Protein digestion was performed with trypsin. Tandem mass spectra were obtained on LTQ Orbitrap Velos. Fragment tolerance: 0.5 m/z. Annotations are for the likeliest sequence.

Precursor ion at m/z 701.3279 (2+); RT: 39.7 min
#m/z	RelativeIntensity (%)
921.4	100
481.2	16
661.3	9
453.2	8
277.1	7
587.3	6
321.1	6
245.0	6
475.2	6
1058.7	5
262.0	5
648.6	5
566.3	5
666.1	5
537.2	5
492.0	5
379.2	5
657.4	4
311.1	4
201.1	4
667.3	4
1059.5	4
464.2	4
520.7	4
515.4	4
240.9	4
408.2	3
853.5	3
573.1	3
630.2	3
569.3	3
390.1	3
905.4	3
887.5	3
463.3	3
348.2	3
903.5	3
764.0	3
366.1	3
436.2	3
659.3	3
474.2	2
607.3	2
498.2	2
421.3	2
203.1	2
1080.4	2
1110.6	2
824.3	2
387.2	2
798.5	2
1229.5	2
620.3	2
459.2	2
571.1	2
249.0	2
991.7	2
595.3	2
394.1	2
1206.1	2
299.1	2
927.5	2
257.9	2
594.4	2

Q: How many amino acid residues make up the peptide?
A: Its length is 12 residues.

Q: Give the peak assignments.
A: y8 = 921.4 | b4 = 481.2 | y6 = 661.3 | a4 = 453.2 | y5-NH3 = 587.3 | b2 = 245.0 | y4 = 475.2 | b4-H2O = 463.3 | y8-H2O = 903.5 | y7 = 824.3 | y3-NH3 = 387.2

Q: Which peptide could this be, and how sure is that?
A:
- DEVHPYGEATQR: 0.99

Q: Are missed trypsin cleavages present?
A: Missed sites: 0.